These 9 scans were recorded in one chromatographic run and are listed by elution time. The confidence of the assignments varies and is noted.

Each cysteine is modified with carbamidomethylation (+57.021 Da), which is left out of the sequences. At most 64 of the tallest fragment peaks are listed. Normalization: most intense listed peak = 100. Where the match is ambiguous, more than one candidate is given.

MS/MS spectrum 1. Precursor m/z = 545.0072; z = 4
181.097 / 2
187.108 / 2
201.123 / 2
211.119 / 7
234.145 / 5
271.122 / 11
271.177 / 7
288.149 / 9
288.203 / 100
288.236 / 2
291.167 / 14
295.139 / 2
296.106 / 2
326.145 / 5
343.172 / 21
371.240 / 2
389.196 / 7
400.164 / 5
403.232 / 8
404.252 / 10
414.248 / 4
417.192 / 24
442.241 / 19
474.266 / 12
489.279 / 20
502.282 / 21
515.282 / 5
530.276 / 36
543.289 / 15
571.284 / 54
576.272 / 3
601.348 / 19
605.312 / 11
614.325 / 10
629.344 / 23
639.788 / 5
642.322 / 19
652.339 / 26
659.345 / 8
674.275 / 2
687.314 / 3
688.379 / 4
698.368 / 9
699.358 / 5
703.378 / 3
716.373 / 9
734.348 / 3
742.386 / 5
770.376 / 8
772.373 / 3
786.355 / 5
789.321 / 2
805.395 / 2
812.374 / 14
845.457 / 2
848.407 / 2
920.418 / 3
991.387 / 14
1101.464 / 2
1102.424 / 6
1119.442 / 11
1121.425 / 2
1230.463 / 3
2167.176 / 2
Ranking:
1) ARDVEAQQSDRDAEMADLR picked at isotope +1 - high
Calculated monoisotopic mass: 2174.9975 Da | Backbone bonds with an ion: 13 of 18 | Order taken from the database: A1-D3, S9-R11, L18-R19
Fragment matches: 211.119 = b2-NH3; 271.177 = y2-NH3; 288.203 = y2; 326.145 = b3-NH3; 343.172 = b3; 403.232 = y3; 414.248 = a4; 442.241 = b4; 474.266 = y4; 543.289 = a5; 571.284 = b5; 605.312 = y5; 614.325 = a6; 639.788 = y11^2; 642.322 = b6; 734.348 = y6; 742.386 = a7; 770.376 = b7; 786.355 = b14^2; 805.395 = y7; 920.418 = y8

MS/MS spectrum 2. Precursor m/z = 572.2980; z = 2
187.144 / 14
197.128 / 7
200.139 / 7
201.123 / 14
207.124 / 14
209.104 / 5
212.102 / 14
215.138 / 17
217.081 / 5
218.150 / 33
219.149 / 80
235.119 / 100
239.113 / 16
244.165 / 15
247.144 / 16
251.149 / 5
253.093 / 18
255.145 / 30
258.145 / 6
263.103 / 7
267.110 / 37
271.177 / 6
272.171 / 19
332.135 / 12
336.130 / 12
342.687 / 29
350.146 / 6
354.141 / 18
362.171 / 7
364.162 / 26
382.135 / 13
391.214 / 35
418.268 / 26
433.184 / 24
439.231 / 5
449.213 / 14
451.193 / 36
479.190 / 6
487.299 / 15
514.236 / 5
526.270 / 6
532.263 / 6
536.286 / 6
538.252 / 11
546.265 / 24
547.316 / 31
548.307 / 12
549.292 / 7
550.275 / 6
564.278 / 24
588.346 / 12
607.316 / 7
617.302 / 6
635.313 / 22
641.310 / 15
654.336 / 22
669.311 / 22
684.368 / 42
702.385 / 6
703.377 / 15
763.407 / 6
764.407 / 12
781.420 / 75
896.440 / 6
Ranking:
1) VFDPHESIAK picked at isotope +1 - high
Calculated monoisotopic mass: 1141.5768 Da | Backbone bonds with an ion: 5 of 9 | Order taken from the database: V1-F2, H5-E6, S7-I8, A9-K10
Fragment matches: 200.139 = y2-H2O; 201.123 = y2-NH3; 218.150 = y2; 219.149 = a2; 247.144 = b2; 336.130 = internal HES-H2O; 342.687 = y6^2; 350.146 = internal DPH; 354.141 = internal HES; 362.171 = b3; 364.162 = internal PHE; 391.214 = y7^2; 418.268 = y4; 451.193 = internal PHES; 479.190 = internal DPHE; 564.278 = internal PHESI; 635.313 = internal PHESIA; 684.368 = y6; 763.407 = y7-H2O; 764.407 = y7-H2O M+1; 781.420 = y7; 896.440 = y8

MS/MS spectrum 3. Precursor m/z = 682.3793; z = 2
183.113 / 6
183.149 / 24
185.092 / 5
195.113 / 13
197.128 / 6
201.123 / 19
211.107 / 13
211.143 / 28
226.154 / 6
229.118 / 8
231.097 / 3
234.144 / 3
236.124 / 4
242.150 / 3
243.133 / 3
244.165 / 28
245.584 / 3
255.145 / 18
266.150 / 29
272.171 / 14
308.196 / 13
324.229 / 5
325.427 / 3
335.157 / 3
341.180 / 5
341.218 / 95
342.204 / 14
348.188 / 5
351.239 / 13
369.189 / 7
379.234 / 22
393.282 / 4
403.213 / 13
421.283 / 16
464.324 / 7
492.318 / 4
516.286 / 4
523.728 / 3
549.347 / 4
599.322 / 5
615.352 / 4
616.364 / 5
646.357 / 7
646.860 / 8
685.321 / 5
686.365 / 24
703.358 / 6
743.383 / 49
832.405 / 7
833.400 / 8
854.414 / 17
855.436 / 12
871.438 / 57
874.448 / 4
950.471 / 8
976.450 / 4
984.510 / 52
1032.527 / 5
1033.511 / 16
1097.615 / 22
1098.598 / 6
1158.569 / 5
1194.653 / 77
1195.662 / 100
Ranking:
1) APPLLQGSAAANPR picked at isotope +1 - high
Calculated monoisotopic mass: 1361.7415 Da | Backbone bonds with an ion: 9 of 13 | Order taken from the database: A9-N12, P13-R14
Fragment matches: 183.149 = internal PL-CO; 195.113 = internal PP; 211.143 = internal PL; 242.150 = internal LQ; 255.145 = y2-NH3; 266.150 = b3; 272.171 = y2; 308.196 = internal PPL; 324.229 = internal PLL; 351.239 = a4; 369.189 = y3-NH3; 379.234 = b4; 421.283 = internal PPLL; 464.324 = a5; 492.318 = b5; 599.322 = y6; 646.357 = y13^2; 646.860 = y13^2 M+1; 686.365 = y7; 743.383 = y8; 854.414 = y9-NH3; 871.438 = y9; 984.510 = y10; 1097.615 = y11; 1194.653 = y12; 1195.662 = y12 M+1

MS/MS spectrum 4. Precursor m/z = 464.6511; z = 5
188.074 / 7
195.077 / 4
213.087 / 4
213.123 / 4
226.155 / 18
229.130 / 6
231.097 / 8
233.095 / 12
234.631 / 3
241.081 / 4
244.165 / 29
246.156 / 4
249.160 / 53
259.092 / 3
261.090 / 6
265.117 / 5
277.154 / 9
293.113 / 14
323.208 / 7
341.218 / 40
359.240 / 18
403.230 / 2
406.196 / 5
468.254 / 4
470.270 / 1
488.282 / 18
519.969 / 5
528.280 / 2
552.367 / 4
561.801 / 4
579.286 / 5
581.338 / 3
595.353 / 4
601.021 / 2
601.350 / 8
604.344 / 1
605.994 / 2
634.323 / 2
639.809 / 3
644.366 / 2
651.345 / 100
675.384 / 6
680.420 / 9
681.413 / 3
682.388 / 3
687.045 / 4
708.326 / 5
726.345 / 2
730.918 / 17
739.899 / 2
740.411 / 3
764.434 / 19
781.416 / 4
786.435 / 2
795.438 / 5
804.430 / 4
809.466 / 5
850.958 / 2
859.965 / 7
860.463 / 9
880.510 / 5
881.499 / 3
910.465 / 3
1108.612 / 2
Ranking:
1) GAMEEPVRDLAEQGRLPKPPK picked at isotope +1 - low
Fragment matches: 226.155 = y2-H2O; 244.165 = y2; 323.208 = y3-H2O; 341.218 = y3; 601.021 = y16^3; 601.350 = y16^3 M+1; 687.045 = y18^3

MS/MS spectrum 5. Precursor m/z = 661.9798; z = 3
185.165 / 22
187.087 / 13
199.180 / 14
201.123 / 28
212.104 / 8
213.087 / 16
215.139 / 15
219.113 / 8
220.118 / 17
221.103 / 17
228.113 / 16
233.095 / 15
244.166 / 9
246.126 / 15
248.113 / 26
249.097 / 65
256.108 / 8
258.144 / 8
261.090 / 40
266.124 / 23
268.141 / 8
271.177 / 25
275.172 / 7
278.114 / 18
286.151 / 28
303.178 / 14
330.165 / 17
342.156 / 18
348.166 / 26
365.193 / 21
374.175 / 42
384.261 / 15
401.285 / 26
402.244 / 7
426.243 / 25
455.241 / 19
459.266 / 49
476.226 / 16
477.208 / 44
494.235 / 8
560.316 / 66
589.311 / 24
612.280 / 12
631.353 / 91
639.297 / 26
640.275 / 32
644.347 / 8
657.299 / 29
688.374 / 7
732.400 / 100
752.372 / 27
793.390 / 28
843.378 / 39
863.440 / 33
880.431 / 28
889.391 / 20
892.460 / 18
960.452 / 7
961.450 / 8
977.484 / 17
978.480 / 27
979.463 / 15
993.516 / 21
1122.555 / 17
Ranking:
1) QHVEYWYNMTATGVQR picked at isotope +1 - high
Calculated monoisotopic mass: 1981.9105 Da | Backbone bonds with an ion: 13 of 15 | Order taken from the database: Q1-H2, Q15-R16
Fragment matches: 233.095 = internal MT; 248.113 = b2-H2O; 249.097 = b2-NH3; 258.144 = internal TGV; 266.124 = b2; 278.114 = internal YN; 286.151 = y2-NH3; 303.178 = y2; 348.166 = b3-NH3; 365.193 = b3; 402.244 = y3; 459.266 = y4; 476.226 = b4-H2O; 477.208 = b4-NH3; 494.235 = b4; 560.316 = y5; 631.353 = y6; 640.275 = b5-NH3; 657.299 = b5; 732.400 = y7; 843.378 = b6; 863.440 = y8; 960.452 = y9-NH3; 961.450 = y9-NH3 M+1; 977.484 = y9; 978.480 = y9 M+1

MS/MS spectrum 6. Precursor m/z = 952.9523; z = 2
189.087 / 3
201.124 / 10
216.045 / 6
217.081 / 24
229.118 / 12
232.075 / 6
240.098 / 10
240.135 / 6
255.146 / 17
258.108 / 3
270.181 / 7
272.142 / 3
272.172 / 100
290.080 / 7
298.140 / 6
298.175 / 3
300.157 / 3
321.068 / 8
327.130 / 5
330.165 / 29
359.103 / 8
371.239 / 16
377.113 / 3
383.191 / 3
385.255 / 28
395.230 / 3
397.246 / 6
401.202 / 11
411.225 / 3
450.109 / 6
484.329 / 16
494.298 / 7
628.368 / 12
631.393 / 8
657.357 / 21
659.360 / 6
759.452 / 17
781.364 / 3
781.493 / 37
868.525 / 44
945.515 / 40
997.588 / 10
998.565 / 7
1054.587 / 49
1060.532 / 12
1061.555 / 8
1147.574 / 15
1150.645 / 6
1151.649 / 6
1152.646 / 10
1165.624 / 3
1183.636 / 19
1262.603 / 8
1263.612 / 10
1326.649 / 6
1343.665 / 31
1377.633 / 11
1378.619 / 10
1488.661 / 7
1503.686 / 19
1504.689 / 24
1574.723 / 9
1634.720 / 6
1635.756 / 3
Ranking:
1) TDLACCEGESPSLVIPR picked at isotope +1 - high
Calculated monoisotopic mass: 1902.8815 Da | Backbone bonds with an ion: 11 of 16 | Order taken from the database: T1-D2, G8-E9, P11-L13, P16-R17
Fragment matches: 189.087 = a2; 201.124 = internal SL; 217.081 = b2; 229.118 = internal DL; 232.075 = internal AC; 255.146 = y2-NH3; 272.172 = y2; 290.080 = internal CE; 298.175 = internal PSL; 300.157 = internal DLA; 321.068 = internal CC; 330.165 = b3; 383.191 = b4-H2O; 385.255 = y3; 397.246 = internal PSLV; 401.202 = b4; 450.109 = internal CCE; 484.329 = y4; 781.493 = y7; 868.525 = y8; 1054.587 = y10; 1165.624 = y11-H2O; 1183.636 = y11; 1343.665 = y12; 1503.686 = y13; 1504.689 = y13 M+1; 1574.723 = y14

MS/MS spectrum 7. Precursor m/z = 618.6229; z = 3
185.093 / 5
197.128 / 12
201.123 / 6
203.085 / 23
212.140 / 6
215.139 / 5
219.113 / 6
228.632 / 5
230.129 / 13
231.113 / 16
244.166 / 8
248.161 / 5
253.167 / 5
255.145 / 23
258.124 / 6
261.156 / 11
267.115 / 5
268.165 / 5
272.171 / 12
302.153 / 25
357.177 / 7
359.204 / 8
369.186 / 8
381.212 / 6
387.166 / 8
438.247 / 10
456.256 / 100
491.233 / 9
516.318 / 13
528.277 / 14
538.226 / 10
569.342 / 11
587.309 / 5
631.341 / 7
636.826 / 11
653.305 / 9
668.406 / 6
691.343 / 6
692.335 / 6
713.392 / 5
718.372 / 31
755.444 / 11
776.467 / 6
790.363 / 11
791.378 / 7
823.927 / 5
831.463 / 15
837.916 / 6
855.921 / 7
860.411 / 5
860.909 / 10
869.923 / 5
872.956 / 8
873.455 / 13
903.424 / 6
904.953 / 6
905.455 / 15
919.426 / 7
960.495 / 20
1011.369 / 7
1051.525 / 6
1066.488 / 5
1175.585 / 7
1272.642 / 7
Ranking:
1) HN[Deamidated]GDLDDDQLQDLINK - low
Fragment matches: 244.166 = y4^2; 261.156 = y2; 538.226 = b5; 713.392 = y6-NH3; 1011.369 = b9

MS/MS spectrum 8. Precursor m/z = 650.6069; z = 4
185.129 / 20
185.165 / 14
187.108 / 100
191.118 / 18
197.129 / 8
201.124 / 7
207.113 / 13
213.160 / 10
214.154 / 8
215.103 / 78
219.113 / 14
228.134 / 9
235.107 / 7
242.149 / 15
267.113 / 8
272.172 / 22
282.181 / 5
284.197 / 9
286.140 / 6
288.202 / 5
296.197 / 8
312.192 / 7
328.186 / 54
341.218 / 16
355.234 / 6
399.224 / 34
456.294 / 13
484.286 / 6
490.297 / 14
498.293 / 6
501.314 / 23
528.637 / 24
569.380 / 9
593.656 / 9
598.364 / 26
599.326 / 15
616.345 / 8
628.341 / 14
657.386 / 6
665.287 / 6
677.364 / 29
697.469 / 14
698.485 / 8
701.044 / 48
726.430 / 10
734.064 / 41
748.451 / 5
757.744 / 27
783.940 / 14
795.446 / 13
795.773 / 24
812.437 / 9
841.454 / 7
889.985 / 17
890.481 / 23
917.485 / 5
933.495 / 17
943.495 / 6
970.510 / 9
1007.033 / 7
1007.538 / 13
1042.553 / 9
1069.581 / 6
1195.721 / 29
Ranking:
1) DVLAVAFSPDDRLIVSAGRDNVIR picked at isotope +1 - high
Calculated monoisotopic mass: 2597.3925 Da | Backbone bonds with an ion: 12 of 23 | Order taken from the database: D1-V2, P9-D10, R12-R19, N21-V22, I23-R24
Fragment matches: 185.129 = internal LA; 185.165 = internal VL-CO; 187.108 = a2; 191.118 = internal AF-CO; 207.113 = internal FS-CO; 213.160 = internal VL; 215.103 = b2; 219.113 = internal AF; 235.107 = internal FS; 242.149 = internal AVA; 284.197 = internal VLA; 288.202 = y2; 328.186 = b3; 355.234 = internal LAVA; 399.224 = b4; 484.286 = y4-NH3; 490.297 = y13^3; 498.293 = b5; 501.314 = y4; 528.637 = y14^3; 599.326 = y16^3; 616.345 = y5; 628.341 = y17^3; 677.364 = y18^3; 701.044 = y19^3; 726.430 = y13-NH3^2; 734.064 = y20^3; 757.744 = y21^3; 783.940 = y14-NH3^2; 795.446 = y22^3; 795.773 = y22^3 M+1; 812.437 = y7-NH3; 889.985 = y16-NH3^2; 890.481 = y16-NH3^2 M+1; 933.495 = y17-NH3^2; 970.510 = y9-NH3; 1007.033 = y18-NH3^2; 1007.538 = y18-NH3^2 M+1; 1042.553 = y19-NH3^2; 1069.581 = y10-NH3

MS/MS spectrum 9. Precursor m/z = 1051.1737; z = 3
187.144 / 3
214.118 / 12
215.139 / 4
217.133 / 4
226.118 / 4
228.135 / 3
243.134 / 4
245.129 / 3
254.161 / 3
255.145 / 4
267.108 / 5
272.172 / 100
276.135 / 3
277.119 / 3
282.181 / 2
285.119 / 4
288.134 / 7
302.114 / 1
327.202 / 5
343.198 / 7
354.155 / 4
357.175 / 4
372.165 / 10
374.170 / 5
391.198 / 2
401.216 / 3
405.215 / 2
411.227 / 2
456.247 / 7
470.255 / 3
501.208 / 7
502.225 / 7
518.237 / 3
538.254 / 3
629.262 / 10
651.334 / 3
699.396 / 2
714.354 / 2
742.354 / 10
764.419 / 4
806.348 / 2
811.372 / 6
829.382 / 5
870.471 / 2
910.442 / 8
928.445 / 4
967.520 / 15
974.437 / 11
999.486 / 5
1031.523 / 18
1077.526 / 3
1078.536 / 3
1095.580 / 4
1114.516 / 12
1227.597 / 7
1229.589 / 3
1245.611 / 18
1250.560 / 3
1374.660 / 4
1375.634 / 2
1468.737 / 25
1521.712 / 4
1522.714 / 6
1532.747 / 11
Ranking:
1) AYHEQLSVADITNSVFEPAGMLTKCDPR picked at isotope +2 - fairly high
2) AYHEQLSVADITN[Deamidated]SVFEPAGMLTKCDPR picked at isotope +1 - very low
Either deamidation, or the instrument picked a heavier isotope.
Calculated monoisotopic mass: 3148.4958 Da | Backbone bonds with an ion: 14 of 27 | Order taken from the database: A1-H3, T12-V15, P18-A19, G20-D26, P27-R28
Fragment matches under the best match: 187.144 = internal IT-CO; 215.139 = internal IT; 226.118 = internal PAG; 254.161 = y2-H2O; 255.145 = y2-NH3; 267.108 = internal HE; 272.172 = y2; 277.119 = internal FE; 354.155 = b3-H2O; 372.165 = b3; 374.170 = internal FEP; 501.208 = b4; 629.262 = b5; 714.354 = a6; 742.354 = b6; 811.372 = b7-H2O; 829.382 = b7; 910.442 = b8-H2O; 928.445 = b8; 999.486 = b9; 1077.526 = y9; 1078.536 = y9 M+1; 1114.516 = b10; 1227.597 = b11; 1229.589 = b23-NH3^2; 1245.611 = y11; 1374.660 = y12; 1521.712 = y13; 1522.714 = y13 M+1

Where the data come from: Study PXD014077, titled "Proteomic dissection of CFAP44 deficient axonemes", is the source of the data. The sample comes from Leishmania mexicana MHOM/GT/2001/U1103. Recorded for this sample: strain: MHOM/GT/2001/U1103 Cas9 T7; material: flagellar skeletons (axonemes) of promastigotes; genotype: parental (Cas9 T7); extract: detergent- and salt-insoluble flagellar skeleton fraction. Digestion of the proteins employed trypsin. Instrument and fragmentation method: Q Exactive, HCD.